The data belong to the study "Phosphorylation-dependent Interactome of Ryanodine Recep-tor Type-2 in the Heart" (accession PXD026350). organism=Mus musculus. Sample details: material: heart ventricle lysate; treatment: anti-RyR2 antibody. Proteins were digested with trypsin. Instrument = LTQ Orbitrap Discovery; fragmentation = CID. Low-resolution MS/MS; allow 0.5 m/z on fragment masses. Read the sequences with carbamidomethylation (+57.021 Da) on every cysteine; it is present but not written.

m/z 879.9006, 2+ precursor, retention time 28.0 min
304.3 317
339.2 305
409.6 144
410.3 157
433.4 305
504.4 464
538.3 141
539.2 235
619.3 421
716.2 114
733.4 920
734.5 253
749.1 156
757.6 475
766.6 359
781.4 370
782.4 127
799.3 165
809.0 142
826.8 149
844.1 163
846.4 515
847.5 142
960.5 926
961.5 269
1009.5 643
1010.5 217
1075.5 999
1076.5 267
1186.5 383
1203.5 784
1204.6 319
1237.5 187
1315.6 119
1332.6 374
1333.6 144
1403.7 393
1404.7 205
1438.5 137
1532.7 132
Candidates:
1) QVQAEQDNLNDAEER (very strong)
Mods: none
Formula: C69H111N23O31
Theoretical neutral mass: 1757.7816 Da
Precursor error: +2.8 ppm
Cleavages seen: 12 of 14
Source protein: Myosin-6 (Myh6, Q02566)
Precursor neutral mass: 1757.787 Da
Cleavage: one end was not made by the enzyme
Order not fixed by the main ion series: Q1-V2, E14-R15
Peak labels:
304.3 y2
339.2 b3-NH3
410.3 b4-NH3
433.4 y3
504.4 y4
538.3 b5-H2O
539.2 b5-NH3
619.3 y5
733.4 y6
734.5 y6 isotope
766.6 y13++
781.4 b7-H2O
799.3 b7
846.4 y7
847.5 y7 isotope
960.5 y8
961.5 y8 isotope
1009.5 b9-NH3
1010.5 b9-NH3 isotope
1075.5 y9
1076.5 y9 isotope
1186.5 y10-NH3
1203.5 y10
1204.6 y10 isotope
1237.5 b11-H2O
1315.6 y11-NH3
1332.6 y11
1333.6 y11 isotope
1403.7 y12
1404.7 y12 isotope